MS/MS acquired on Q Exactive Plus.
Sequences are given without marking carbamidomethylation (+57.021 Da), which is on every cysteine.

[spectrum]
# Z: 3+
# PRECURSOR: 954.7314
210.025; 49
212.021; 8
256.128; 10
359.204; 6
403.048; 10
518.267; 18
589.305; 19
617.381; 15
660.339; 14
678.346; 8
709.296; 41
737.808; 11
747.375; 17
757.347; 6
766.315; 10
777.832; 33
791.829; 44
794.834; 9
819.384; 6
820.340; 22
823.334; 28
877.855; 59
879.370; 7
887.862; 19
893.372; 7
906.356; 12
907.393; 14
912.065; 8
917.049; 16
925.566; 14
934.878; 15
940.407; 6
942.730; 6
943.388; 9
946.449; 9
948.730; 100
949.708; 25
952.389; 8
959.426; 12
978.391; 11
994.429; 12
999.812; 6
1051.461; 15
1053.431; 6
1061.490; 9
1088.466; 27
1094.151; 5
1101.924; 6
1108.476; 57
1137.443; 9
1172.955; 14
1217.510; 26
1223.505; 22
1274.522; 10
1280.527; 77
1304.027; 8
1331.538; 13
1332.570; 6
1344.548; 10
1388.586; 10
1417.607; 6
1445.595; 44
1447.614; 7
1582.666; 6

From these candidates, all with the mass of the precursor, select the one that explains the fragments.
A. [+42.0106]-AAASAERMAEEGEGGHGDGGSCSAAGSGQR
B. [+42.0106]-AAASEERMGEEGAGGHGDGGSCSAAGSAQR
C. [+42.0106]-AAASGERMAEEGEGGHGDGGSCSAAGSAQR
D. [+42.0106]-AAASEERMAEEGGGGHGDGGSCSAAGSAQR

D; [+42.0106]-AAASEERMAEEGGGGHGDGGSCSAAGSAQR. Totals of matched b and y ions: 5 for A, 33 for B, 30 for C and 40 for D.

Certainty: 99%
Identified fragments:
b3	256.128
y5	518.267
y6	589.305
y7	660.339
y15²⁺	709.296
y16²⁺	737.808
y8	747.375
b7	757.347
y17²⁺	766.315
b16²⁺	791.829
y18²⁺	794.834
b17²⁺	820.340
y19²⁺	823.334
b18²⁺	877.855
y20²⁺	887.862
y28³⁺	893.372
b19²⁺	906.356
y9	907.393
y29³⁺	917.049
b20²⁺	934.878
y21-H2O²⁺	943.388
parent-H2O³⁺	948.730
y21²⁺	952.389
b9	959.426
b21²⁺	978.391
y10	994.429
y11	1051.461
y23²⁺	1053.431
b10	1088.466
b23²⁺	1101.924
y12	1108.476
b24²⁺	1137.443
b25²⁺	1172.955
b11	1217.510
y13	1223.505
b12	1274.522
y14	1280.527
y27²⁺	1304.027
b13	1331.538
b29²⁺	1344.548
b14	1388.586
y15	1417.607
b15	1445.595
b16	1582.666